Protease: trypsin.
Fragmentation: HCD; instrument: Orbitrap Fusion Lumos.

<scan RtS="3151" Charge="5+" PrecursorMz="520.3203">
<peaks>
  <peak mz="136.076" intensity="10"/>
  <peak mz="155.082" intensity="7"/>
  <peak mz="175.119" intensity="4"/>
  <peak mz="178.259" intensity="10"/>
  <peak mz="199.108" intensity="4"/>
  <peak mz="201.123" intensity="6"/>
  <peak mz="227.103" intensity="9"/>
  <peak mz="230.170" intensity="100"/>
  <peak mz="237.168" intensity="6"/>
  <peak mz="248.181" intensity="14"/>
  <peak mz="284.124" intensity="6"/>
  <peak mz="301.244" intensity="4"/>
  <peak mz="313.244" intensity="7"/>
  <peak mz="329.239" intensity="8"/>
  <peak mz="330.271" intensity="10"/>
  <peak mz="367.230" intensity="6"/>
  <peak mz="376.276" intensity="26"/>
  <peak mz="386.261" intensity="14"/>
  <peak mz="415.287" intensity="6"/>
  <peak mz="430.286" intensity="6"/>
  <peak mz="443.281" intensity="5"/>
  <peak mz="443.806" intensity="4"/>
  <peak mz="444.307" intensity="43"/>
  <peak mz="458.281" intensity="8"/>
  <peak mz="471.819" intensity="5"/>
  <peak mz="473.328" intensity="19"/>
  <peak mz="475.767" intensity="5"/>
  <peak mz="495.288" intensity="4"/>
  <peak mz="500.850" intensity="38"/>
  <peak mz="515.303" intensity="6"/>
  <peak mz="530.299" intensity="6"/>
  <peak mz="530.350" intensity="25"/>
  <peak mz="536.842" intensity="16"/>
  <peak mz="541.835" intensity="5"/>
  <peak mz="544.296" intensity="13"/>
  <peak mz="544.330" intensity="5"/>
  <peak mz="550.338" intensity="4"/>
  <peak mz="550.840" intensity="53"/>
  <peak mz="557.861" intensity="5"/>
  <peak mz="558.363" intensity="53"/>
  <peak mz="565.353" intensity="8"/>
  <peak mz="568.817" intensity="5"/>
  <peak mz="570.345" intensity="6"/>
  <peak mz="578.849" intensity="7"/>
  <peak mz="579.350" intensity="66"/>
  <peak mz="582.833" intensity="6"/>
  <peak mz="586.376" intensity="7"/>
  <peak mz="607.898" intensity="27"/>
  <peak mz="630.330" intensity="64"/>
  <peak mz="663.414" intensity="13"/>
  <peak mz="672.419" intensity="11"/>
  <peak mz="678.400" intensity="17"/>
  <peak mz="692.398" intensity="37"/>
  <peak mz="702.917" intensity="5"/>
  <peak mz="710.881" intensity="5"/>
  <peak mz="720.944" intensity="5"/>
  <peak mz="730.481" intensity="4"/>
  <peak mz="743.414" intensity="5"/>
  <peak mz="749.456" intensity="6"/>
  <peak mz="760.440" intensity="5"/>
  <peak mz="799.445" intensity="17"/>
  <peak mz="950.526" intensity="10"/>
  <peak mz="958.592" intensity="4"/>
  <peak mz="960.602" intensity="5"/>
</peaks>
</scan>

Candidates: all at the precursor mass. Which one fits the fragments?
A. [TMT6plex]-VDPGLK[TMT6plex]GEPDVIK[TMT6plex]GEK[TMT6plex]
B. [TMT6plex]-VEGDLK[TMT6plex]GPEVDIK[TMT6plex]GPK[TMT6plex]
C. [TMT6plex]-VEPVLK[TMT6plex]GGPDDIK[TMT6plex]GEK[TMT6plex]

Option B: [TMT6plex]-VEGDLK[TMT6plex]GPEVDIK[TMT6plex]GPK[TMT6plex].

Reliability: 99%
Fragment matches: 155.082 is internal GP; 199.108 is internal PE-CO; 227.103 is internal PE; 230.170 is cleaved tag; 237.168 is y2++; 284.124 is internal GPE; 301.244 is a1+; 329.239 is b1+; 376.276 is y1+; 415.287 is internal K[TMT6plex]G; 430.286 is a2+; 444.307 is y4++; 458.281 is b2+; 473.328 is y2+; 500.850 is y5++; 515.303 is b3+; 530.350 is y3+; 541.835 is b6-H2O++; 550.840 is b6++; 558.363 is y6++; 570.345 is b7-H2O++; 579.350 is b7++; 586.376 is internal DLK[TMT6plex]; 607.898 is y7++; 630.330 is b4+; 663.414 is y8-H2O++; 672.419 is y8++; 692.398 is b9++; 720.944 is y9++; 743.414 is b5+; 749.456 is y10++; 799.445 is b11++